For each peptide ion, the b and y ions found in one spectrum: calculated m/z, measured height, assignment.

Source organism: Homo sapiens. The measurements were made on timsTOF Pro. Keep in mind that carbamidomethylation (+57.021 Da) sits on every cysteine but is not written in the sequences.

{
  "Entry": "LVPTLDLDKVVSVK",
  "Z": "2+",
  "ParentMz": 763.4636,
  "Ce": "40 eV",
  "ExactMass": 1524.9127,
  "ions": [[213.160,36,"b2"],[333.213,42,"y3"],[432.282,100,"y4"],[531.350,24,"y5"],[639.371,26,"b6"],[659.445,57,"y6"],[774.472,61,"y7"],[887.556,48,"y8"],[1002.583,37,"y9"],[1115.667,28,"y10"],[1216.715,27,"y11"],[1313.767,11,"y12"]]
}

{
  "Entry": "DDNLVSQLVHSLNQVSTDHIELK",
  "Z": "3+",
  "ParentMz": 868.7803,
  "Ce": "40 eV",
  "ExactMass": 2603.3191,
  "ions": [[231.061,40,"b2"],[260.197,30,"y2"],[345.104,57,"b3"],[389.239,43,"y3"],[458.188,100,"b4"],[471.748,26,"y8(2+)"],[502.324,35,"y4"],[521.282,50,"y9(2+)"],[557.257,62,"b5"],[585.312,33,"y10(2+)"],[604.799,32,"b11(2+)"],[639.382,22,"y5"],[642.333,22,"y11(2+)"],[644.289,22,"b6"],[698.875,16,"y12(2+)"],[718.362,26,"b13(2+)"],[742.391,22,"y13(2+)"],[754.409,42,"y6"],[772.347,6,"b7"],[782.392,12,"b14(2+)"],[810.921,17,"y14(2+)"],[855.457,12,"y7"],[860.455,30,"y15(2+)"],[875.442,19,"b16(2+)"],[885.431,13,"b8"],[916.997,33,"y16(2+)"],[942.489,38,"y8"],[981.026,25,"y17(2+)"],[1024.542,92,"y18(2+)"],[1041.557,13,"y9"],[1074.076,88,"y19(2+)"],[1130.618,30,"y20(2+)"],[1173.072,6,"b21(2+)"],[1187.640,31,"y21(2+)"],[1208.591,23,"b11"],[1229.614,19,"b22(2+)"],[1283.659,28,"y11"]]
}

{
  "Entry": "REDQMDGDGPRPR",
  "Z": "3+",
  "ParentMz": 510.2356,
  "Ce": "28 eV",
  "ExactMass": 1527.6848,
  "ions": [[272.172,24,"y2"],[286.151,25,"b2"],[291.677,100,"y5(2+)"],[377.701,72,"y7(2+)"],[401.178,27,"b3"],[529.237,12,"b4"],[564.764,32,"y10(2+)"],[582.347,18,"y5"],[660.277,6,"b5"],[686.799,26,"y12(2+)"],[754.395,6,"y7"],[775.304,66,"b6"],[947.352,6,"b8"]]
}

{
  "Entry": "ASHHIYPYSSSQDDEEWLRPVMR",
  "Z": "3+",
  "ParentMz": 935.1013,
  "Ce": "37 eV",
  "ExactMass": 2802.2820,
  "ions": [[296.135,54,"b3"],[433.194,70,"b4"],[479.276,42,"y7(2+)"],[502.281,30,"y4"],[543.797,35,"y8(2+)"],[546.278,45,"b5"],[608.319,49,"y9(2+)"],[665.832,44,"y10(2+)"],[709.342,100,"b6"],[723.346,34,"y11(2+)"],[771.466,34,"y6"],[874.407,30,"y14(2+)"],[999.455,38,"y16(2+)"],[1047.981,74,"y17(2+)"],[1129.513,32,"y18(2+)"],[1186.055,8,"y19(2+)"]]
}

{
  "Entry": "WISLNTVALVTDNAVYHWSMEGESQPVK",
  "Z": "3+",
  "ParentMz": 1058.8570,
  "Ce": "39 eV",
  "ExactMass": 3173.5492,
  "ions": [[300.171,82,"b2"],[387.203,31,"b3"],[614.330,73,"b5"],[707.825,58,"y12(2+)"],[715.377,42,"b6"],[814.446,50,"b7"],[874.409,32,"y15(2+)"],[885.483,32,"b8"],[1042.534,14,"b18(2+)"],[1089.002,100,"y19(2+)"],[1145.544,76,"y20(2+)"],[1181.063,76,"y21(2+)"],[1438.200,27,"y26(2+)"]]
}

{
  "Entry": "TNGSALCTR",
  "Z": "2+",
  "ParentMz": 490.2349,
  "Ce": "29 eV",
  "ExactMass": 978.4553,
  "ions": [[273.119,100,"b3"],[436.197,30,"y3"],[549.281,37,"y4"],[620.318,48,"y5"],[707.350,38,"y6"],[764.372,23,"y7"],[878.415,41,"y8"]]
}

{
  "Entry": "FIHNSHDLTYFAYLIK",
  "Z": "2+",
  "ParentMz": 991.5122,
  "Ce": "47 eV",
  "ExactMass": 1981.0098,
  "ions": [[373.281,96,"y3"],[398.219,62,"b3"],[512.262,75,"b4"],[536.344,57,"y4"],[599.294,94,"b5"],[607.381,100,"y5"],[851.379,28,"b7"],[964.464,28,"b8"],[1018.561,14,"y8"],[1131.645,67,"y9"],[1228.575,58,"b10"],[1470.763,14,"y12"]]
}

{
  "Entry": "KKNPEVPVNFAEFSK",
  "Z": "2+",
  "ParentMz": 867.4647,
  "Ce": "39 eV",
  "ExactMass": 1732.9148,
  "ions": [[257.197,53,"b2"],[371.240,55,"b3"],[381.213,97,"y3"],[510.256,55,"y4"],[581.293,57,"y5"],[597.336,26,"b5"],[696.404,100,"b6"],[728.361,13,"y6"],[793.457,51,"b7"],[842.404,26,"y7"],[892.525,35,"b8"],[941.473,58,"y8"],[1038.526,66,"y9"],[1137.594,13,"y10"],[1153.636,25,"b10"],[1363.689,13,"y12"]]
}

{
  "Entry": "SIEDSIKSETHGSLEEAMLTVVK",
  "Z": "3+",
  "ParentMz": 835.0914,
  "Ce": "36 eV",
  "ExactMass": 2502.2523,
  "ions": [[201.123,30,"b2"],[246.181,100,"y2"],[345.250,70,"y3"],[445.193,12,"b4"],[446.297,50,"y4"],[532.225,51,"b5"],[614.296,48,"b11(2+)"],[642.807,66,"b12(2+)"],[645.309,41,"b6"],[686.323,48,"b13(2+)"],[690.422,32,"y6"],[707.374,61,"y13(2+)"],[742.865,35,"b14(2+)"],[757.898,31,"y14(2+)"],[761.459,86,"y7"],[807.386,33,"b15(2+)"],[860.436,40,"b8"],[865.935,66,"y16(2+)"],[871.908,66,"b16(2+)"],[890.502,62,"y8"],[907.426,69,"b17(2+)"],[929.983,36,"y17(2+)"],[972.946,30,"b18(2+)"],[986.525,52,"y18(2+)"],[989.479,26,"b9"],[1019.544,38,"y9"],[1029.488,32,"b19(2+)"],[1087.554,44,"y20(2+)"],[1090.526,27,"b10"],[1129.547,11,"b21(2+)"],[1132.628,26,"y10"],[1152.075,16,"y21(2+)"],[1276.682,61,"y12"]]
}

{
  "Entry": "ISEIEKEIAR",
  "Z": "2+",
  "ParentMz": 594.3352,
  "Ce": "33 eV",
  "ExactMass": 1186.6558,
  "ions": [[330.166,44,"b3"],[359.240,24,"y3"],[488.283,57,"y4"],[616.378,100,"y5"],[745.420,43,"y6"],[858.504,10,"y7"],[987.547,22,"y8"],[1074.579,36,"y9"]]
}

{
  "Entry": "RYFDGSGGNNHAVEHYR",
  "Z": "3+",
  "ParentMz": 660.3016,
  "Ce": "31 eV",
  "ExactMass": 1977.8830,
  "ions": [[338.182,67,"y2"],[456.228,72,"y7(2+)"],[475.241,89,"y3"],[513.249,71,"y8(2+)"],[582.267,27,"b4"],[603.258,53,"b11(2+)"],[604.284,48,"y4"],[627.292,80,"y11(2+)"],[638.776,71,"b12(2+)"],[688.311,100,"b13(2+)"],[703.352,73,"y5"],[752.832,82,"b14(2+)"],[774.389,35,"y6"],[840.363,14,"b8"],[911.448,16,"y7"],[954.406,56,"b9"],[1068.449,13,"b10"],[1205.508,33,"b11"]]
}

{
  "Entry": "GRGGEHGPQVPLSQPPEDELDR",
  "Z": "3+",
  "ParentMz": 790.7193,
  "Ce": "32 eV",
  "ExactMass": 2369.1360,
  "ions": [[403.230,47,"y3"],[438.707,50,"b9(2+)"],[485.727,70,"y8(2+)"],[488.241,83,"b10(2+)"],[532.273,45,"y4"],[549.757,50,"y9(2+)"],[651.296,66,"b7"],[698.341,24,"y12(2+)"],[700.855,32,"b14(2+)"],[862.429,24,"b17(2+)"],[873.395,57,"y7"],[970.448,100,"y8"],[1050.503,48,"y19(2+)"],[1395.675,11,"y12"]]
}

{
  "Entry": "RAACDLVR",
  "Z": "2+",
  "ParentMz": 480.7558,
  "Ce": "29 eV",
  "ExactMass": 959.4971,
  "ions": [[274.187,100,"y2"],[299.183,7,"b3"],[387.271,7,"y3"],[459.213,8,"b4"],[502.298,3,"y4"],[574.240,27,"b5"],[687.324,19,"b6"],[733.366,9,"y6"],[786.393,7,"b7"],[804.403,18,"y7"]]
}

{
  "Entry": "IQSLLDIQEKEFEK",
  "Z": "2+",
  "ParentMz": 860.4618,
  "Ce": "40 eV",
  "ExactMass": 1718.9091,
  "ions": [[242.150,76,"b2"],[329.182,95,"b3"],[423.224,100,"y3"],[442.266,39,"b4"],[552.266,73,"y4"],[555.350,37,"b5"],[670.377,77,"b6"],[680.361,56,"y5"],[809.404,32,"y6"],[911.520,37,"b8"],[937.463,23,"y7"],[1050.547,21,"y8"],[1165.573,21,"y9"],[1278.658,84,"y10"],[1297.700,37,"b11"],[1478.774,34,"y12"]]
}